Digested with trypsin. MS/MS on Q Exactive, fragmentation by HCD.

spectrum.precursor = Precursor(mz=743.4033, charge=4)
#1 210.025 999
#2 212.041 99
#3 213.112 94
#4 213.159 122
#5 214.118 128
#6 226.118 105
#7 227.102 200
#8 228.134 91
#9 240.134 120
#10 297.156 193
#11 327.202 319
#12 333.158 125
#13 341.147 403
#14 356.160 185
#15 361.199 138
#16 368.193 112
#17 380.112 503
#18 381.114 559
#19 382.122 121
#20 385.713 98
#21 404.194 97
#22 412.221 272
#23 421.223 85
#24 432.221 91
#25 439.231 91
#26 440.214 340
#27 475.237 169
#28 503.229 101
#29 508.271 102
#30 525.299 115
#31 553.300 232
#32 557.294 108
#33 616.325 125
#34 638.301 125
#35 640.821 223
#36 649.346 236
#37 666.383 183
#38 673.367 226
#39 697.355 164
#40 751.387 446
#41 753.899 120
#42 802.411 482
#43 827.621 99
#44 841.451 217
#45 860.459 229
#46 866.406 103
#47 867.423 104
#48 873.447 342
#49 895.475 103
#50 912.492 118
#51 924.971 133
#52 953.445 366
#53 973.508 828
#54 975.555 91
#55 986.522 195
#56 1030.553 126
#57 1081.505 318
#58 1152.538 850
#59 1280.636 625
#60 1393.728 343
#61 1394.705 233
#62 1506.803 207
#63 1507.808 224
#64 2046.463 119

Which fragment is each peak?
b2 213.159, int(NV) 214.118, int(AGP) 226.118, int(PE) 227.102, int(IN) 228.134, int(PAA) 240.134, int(AAGP) 297.156, b3 327.202, int(NFA) 333.158, int(PEN) 341.147, y2 361.199, int(NFAA) 404.194, int(PENV) 440.214, y3 475.237, int(PENVL) 553.300, y4 638.301, y10^2+ 640.821, y16^3+ 649.346, int(PENVLL) 666.383, b7 673.367, y11^2+ 697.355, y5 751.387, y12^2+ 753.899, b9 841.451, y14^2+ 860.459, y6 866.406, b10 912.492, y7 953.445, y16^2+ 973.508, y8 1081.505, y9 1152.538, y10 1280.636, y11 1393.728, y12 1506.803, y12 13C 1507.808

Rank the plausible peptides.
VINFAAGPAALPENVLLKAQSDLYNWR 99%

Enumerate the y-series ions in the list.
y2, y3, y4, y5, y6, y7, y8, y9, y10, y11, y12, y14 and y16.

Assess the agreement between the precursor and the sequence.
Calculated m/z 743.4014 implies an error of +2.6 ppm.

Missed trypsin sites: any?
1 missed, following K18.

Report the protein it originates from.
Phosphoserine aminotransferase 2, chloroplastic (PSAT2, Q9SHP0), residues 63 to 89; number of other genes with the same peptide: 3.